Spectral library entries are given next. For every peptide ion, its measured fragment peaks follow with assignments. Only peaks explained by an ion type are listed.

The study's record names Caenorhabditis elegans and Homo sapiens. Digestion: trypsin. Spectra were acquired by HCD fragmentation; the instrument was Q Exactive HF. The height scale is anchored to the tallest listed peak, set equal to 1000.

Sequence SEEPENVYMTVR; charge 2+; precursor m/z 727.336
* 102.055 | 325 "immonium E"
* 104.053 | 136 "immonium M"
* 136.076 | 758 "immonium Y"
* 175.119 | 618 "y1"
* 189.087 | 679 "a2"
* 217.082 | 1000 "b2"
* 341.145 | 276 "internal-PEN"
* 375.236 | 183 "y3"
* 506.282 | 244 "y4"
* 554.774 | 335 "y9++"
* 669.341 | 627 "y5"
* 768.414 | 170 "y6"
* 882.453 | 452 "y7"
* 1011.494 | 306 "y8"
* 1108.543 | 949 "y9"
Conf.: confident

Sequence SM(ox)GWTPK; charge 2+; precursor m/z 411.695
* 60.045 | 167 "a1"
* 70.066 | 540 "immonium P"
* 74.061 | 358 "immonium T"
* 84.081 | 725 "immonium K-NH3"
* 129.102 | 870 "y1-H2O"
* 130.086 | 518 "y1-NH3"
* 147.113 | 917 "y1"
* 171.076 | 511 "b2-CH4SO"
* 226.154 | 166 "y2-H2O"
* 228.098 | 109 "b3-CH4SO"
* 235.074 | 196 "b2"
* 244.165 | 1000 "y2"
* 345.215 | 198 "y3"
* 588.315 | 304 "y5"
Conf.: confident

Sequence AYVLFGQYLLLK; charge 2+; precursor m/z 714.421
* 101.071 | 26 "immonium Q"
* 120.081 | 145 "immonium F"
* 129.102 | 66 "y1-H2O"
* 130.087 | 52 "y1-NH3"
* 136.076 | 401 "immonium Y"
* 147.113 | 125 "y1"
* 185.165 | 129 "internal-VL-CO"
* 186.088 | 48 "internal-GQ"
* 199.181 | 32 "internal-LL-CO"
* 207.113 | 675 "a2"
* 213.160 | 68 "internal-VL"
* 227.175 | 37 "internal-LL"
* 233.165 | 58 "internal-LF-CO"
* 235.108 | 1000 "b2"
* 235.142 | 29 "internal-YV-CO"
* 260.197 | 88 "y2"
* 261.160 | 50 "internal-LF"
* 263.139 | 28 "internal-YV"
* 277.155 | 64 "internal-YL"
* 333.155 | 72 "internal-FGQ"
* 334.176 | 373 "b3"
* 349.151 | 92 "internal-GQY"
* 373.282 | 101 "y3"
* 390.240 | 53 "internal-YLL"
* 405.214 | 24 "internal-QYL"
* 446.237 | 23 "internal-LFGQ"
* 447.259 | 23 "b4"
* 462.236 | 66 "internal-GQYL"
* 486.366 | 78 "y4"
* 649.434 | 53 "y5"
* 834.509 | 190 "y7"
* 981.577 | 194 "y8"
* 1094.662 | 103 "y9"
Conf.: confident

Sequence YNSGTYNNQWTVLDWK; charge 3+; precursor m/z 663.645
* 147.113 | 384 "y1"
* 159.092 | 1000 "immonium W"
* 250.119 | 89 "a2"
* 261.088 | 182 "b2-NH3"
* 278.114 | 332 "b2"
* 316.166 | 140 "y2-NH3"
* 328.187 | 126 "internal-VLD"
* 333.192 | 858 "y2"
* 387.204 | 176 "internal-WTV"
* 429.235 | 119 "internal-TVLD"
* 448.219 | 296 "y3"
* 505.203 | 113 "b5-H2O"
* 561.303 | 326 "y4"
* 660.373 | 238 "y5"
* 761.424 | 418 "y6"
* 947.501 | 270 "y7"
Conf.: confident